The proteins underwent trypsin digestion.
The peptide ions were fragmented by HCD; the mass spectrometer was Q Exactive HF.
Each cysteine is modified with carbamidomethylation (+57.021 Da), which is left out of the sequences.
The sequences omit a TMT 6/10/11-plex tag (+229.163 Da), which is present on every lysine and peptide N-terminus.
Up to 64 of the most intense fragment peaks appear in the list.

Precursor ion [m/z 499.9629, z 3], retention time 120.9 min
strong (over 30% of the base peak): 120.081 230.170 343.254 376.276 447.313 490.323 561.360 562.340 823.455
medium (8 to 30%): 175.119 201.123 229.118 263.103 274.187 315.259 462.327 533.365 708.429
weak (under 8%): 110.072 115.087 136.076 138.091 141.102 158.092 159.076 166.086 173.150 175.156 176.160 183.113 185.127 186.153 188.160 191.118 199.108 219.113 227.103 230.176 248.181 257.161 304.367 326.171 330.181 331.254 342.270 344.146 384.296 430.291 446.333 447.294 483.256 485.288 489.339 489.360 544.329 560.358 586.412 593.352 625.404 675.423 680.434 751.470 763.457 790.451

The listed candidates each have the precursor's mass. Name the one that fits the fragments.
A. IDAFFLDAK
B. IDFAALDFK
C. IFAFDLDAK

IFAFDLDAK, listed as C.

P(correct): 0.99
Peak assignments: 120.081 -> imm F, 230.170 -> intact tag, 447.313 -> y2, 561.360 -> b3, 490.323 -> b2, 376.276 -> y1, 343.254 -> b1, 823.455 -> b5, 562.340 -> y3, 315.259 -> a1, 201.123 -> int(DL-CO), 708.429 -> b4, 533.365 -> a3, 462.327 -> a2, 263.103 -> int(FD), 229.118 -> int(DL), 544.329 -> y3-H2O, 680.434 -> a4, 675.423 -> y4, 191.118 -> int(FA-CO), 790.451 -> y5, 219.113 -> int(FA), 344.146 -> int(DLD), 430.291 -> y2-NH3